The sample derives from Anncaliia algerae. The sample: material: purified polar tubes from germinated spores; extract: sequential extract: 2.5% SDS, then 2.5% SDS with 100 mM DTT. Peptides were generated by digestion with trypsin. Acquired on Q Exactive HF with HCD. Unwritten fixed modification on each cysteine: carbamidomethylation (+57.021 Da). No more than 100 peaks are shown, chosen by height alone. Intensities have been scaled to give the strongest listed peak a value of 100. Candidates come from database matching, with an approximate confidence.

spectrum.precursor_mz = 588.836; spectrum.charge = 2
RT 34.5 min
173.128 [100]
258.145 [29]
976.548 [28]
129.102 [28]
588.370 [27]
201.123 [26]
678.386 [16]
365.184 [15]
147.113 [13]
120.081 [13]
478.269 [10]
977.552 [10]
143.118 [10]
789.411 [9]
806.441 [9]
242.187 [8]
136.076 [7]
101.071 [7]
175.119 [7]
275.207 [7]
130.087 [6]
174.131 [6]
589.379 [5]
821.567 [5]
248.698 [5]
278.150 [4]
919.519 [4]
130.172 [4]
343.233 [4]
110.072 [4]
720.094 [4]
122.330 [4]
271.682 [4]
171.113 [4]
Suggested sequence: SLGLQSLLSMK (secure, 99%)
Matched intensity: 76%; Protein match: Uncharacterized protein (H312_00289, A0A059F5M4); Taxon: Anncaliia algerae; Order not fixed by the main ion series: S1-L2, S6-L7
Fragment assignments: y1 = 147.113, y2 = 278.150, y3 = 365.184, y4 = 478.269, y6 = 678.386, y7 = 806.441, y8 = 919.519, y9 = 976.548, b2 = 201.123, b3 = 258.145, y1-H2O = 129.102, y1-NH3 = 130.087, y7-NH3 = 789.411, a2 = 173.128, internal-LG-CO = 143.118, internal-LG = 171.113, imm(Q) = 101.071, a2+i = 174.131, y9+i = 977.552